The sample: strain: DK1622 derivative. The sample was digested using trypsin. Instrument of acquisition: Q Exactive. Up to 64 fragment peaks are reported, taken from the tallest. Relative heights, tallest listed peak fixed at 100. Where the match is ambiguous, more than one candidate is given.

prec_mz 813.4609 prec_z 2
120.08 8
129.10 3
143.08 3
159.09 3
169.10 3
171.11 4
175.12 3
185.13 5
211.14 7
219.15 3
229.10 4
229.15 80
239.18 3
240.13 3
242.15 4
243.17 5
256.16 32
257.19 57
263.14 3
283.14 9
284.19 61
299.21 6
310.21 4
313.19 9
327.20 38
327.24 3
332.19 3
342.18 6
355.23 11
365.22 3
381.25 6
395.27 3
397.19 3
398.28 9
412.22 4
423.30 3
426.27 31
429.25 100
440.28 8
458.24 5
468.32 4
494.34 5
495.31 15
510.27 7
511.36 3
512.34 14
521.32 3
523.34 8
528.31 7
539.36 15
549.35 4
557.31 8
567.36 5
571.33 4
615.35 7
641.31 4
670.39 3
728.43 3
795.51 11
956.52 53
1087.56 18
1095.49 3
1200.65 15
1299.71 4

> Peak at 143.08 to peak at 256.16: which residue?
Observed 113.08, residue mass 113.08, matched to leucine or isoleucine (L/I).

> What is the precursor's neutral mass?
1624.907 Da. Working: subtract the proton mass 1.00728 from the m/z, then multiply by 2.

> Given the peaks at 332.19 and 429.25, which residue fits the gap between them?
Gap 97.06: proline (P), residue mass 97.05.

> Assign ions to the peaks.
332.19	y3
429.25	y4
528.31	y5
615.35	y6
728.43	y7
956.52	y9
1087.56	y10
1200.65	y11
1299.71	y12
143.08	b2
256.16	b3
327.20	b4
426.27	b5
539.36	b6
670.39	b7
129.10	y1-H2O
412.22	y4-NH3
299.21	a4
398.28	a5
511.36	a6
171.11	internal-AV
185.13	internal-AL
229.10	internal-MP
283.14	internal-PGQ
342.18	internal-LMP
355.23	internal-ALAV

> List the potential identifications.
AALAVLMPMLSVPGQK
Probability correct: 0.99
Other candidates: -

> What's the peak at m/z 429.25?
m/z 429.25 is assigned as y4, that is, the last 4 residues (PGQK), charge 1+.

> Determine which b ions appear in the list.
b2, b3, b4, b5, b6 and b7.

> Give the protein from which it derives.
TadE-like domain-containing protein (MXAN_1146, Q1DD67), residues 68 to 83.

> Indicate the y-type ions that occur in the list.
y3, y4, y5, y6, y7, y9, y10, y11 and y12.